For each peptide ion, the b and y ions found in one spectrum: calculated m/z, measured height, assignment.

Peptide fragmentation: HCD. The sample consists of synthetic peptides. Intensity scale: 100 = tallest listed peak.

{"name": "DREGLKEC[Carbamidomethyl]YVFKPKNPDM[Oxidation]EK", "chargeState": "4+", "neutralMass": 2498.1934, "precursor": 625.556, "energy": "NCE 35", "mass_to_charge": [571.28, 147.11, 635.27, 414.71, 699.38, 458.20, 494.73, 749.31, 974.46, 272.14, 828.42, 487.73, 401.18, 576.26, 538.22, 318.14, 625.32, 551.78, 368.19, 988.45, 439.21, 674.85, 1250.58, 509.25], "y": [100, 52, 30, 29, 28, 23, 14, 12, 11, 10, 10, 8, 7, 6, 6, 6, 3, 3, 3, 3, 3, 2, 2, 2], "ion": ["b5", "y1", "y5", "b7++", "b6", "b4", "b8++", "y6", "y8", "b2", "b7", "y8++", "b3", "b9++", "y4", "y5++", "y10++", "y9++", "y9+++", "b8", "y7++", "y11++", "b10", "b12+++"]}

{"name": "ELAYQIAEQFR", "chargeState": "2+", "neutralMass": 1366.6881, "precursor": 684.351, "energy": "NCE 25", "mass_to_charge": [650.33, 763.41, 891.47, 314.17, 243.13, 579.29, 1054.53, 1125.57, 450.25, 322.19, 527.77, 605.29, 175.12, 477.23, 446.24, 718.38, 563.29, 789.41, 619.83, 918.46, 325.67, 1046.52, 1193.58, 1238.65, 382.21], "y": [100, 69, 52, 45, 43, 32, 31, 25, 21, 14, 13, 13, 10, 9, 8, 8, 5, 2, 1, 1, 1, 1, 1, 1, 1], "ion": ["y5", "y6", "y7", "b3", "b2", "y4", "y8", "y9", "y3", "y2", "y8++", "b5", "y1", "b4", "y7++", "b6", "y9++", "b7", "y10++", "b8", "y5++", "b9", "b10", "y10", "y6++"]}

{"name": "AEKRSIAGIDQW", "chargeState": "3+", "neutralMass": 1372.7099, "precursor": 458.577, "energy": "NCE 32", "mass_to_charge": [521.29, 813.46, 205.10, 756.44, 407.23, 685.40, 463.77, 1041.57, 201.09, 926.54, 485.28, 572.32, 378.72, 343.20, 585.32, 286.66], "y": [100, 86, 75, 33, 33, 29, 29, 28, 19, 16, 16, 15, 12, 11, 7, 2], "ion": ["b10++", "b8", "y1", "b7", "b8++", "b6", "b9++", "b10", "b2", "b9", "b4", "b5", "b7++", "b6++", "b11++", "b5++"]}

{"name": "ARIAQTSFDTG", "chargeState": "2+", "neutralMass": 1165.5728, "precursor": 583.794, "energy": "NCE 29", "mass_to_charge": [990.50, 177.09, 728.40, 875.47, 540.33, 546.28, 641.37, 412.27, 292.11, 495.75, 228.15, 341.23, 364.71, 439.18, 627.26, 321.19, 270.67, 526.21, 438.24, 755.32], "y": [100, 81, 66, 62, 52, 44, 37, 20, 15, 10, 7, 5, 5, 4, 3, 3, 3, 2, 1, 1], "ion": ["b9", "y2", "b7", "b8", "b5", "b10++", "b6", "b4", "y3", "b9++", "b2", "b3", "b7++", "y4", "y6", "b6++", "b5++", "y5", "b8++", "y7"]}

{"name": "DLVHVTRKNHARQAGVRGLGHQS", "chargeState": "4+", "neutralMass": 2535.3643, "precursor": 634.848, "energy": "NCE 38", "mass_to_charge": [768.43, 737.07, 229.12, 737.39, 770.09, 722.74, 691.38, 106.05, 234.11, 647.03, 465.25, 658.36, 666.04, 564.31, 633.34, 1083.61], "y": [100, 51, 51, 47, 38, 30, 26, 21, 18, 15, 13, 11, 8, 7, 6, 6], "ion": ["b21+++", "y20+++", "b2", "y14++", "y21+++", "b20+++", "y19+++", "y1", "y2", "b17+++", "b4", "y18+++", "b18+++", "b5", "y12++", "b20++"]}

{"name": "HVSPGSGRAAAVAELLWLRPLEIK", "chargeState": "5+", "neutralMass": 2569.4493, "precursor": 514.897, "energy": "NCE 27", "mass_to_charge": [496.26, 545.79, 645.83, 527.82, 584.37, 640.91, 705.43, 581.31, 740.95, 237.13, 260.20, 702.37, 434.78, 460.74, 147.11, 324.17, 599.38, 868.56, 698.41, 494.30, 389.91, 758.92, 717.42, 790.48, 991.51, 378.24, 307.49, 387.88, 1167.67, 389.24, 352.22, 478.24, 331.17], "y": [100, 76, 62, 58, 52, 47, 43, 41, 39, 23, 17, 17, 12, 11, 7, 6, 4, 3, 3, 3, 2, 2, 2, 1, 1, 1, 1, 1, 1, 1, 1, 1, 1], "ion": ["b11++", "b12++", "b14++", "y8++", "y9++", "y10++", "y11++", "b13++", "y12++", "b2", "y2", "b15++", "y7++", "b10++", "y1", "b3", "y5", "y7", "y19+++", "y12+++", "y9+++", "b16++", "y20+++", "y13++", "b11", "y6++", "b10+++", "b13+++", "y22++", "y3", "y8+++", "b5", "b11+++"]}

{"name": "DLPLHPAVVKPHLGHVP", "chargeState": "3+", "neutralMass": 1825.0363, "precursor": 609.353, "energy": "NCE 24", "mass_to_charge": [855.99, 116.07, 799.47, 625.87, 806.46, 229.12, 694.40, 215.14, 576.31, 326.17, 756.42, 942.54, 378.71], "y": [100, 73, 72, 52, 35, 29, 18, 15, 14, 11, 10, 8, 8], "ion": ["b16++", "y1", "y15++", "y12++", "b15++", "b2", "y13++", "y2", "b5", "b3", "y7", "b9", "y7++"]}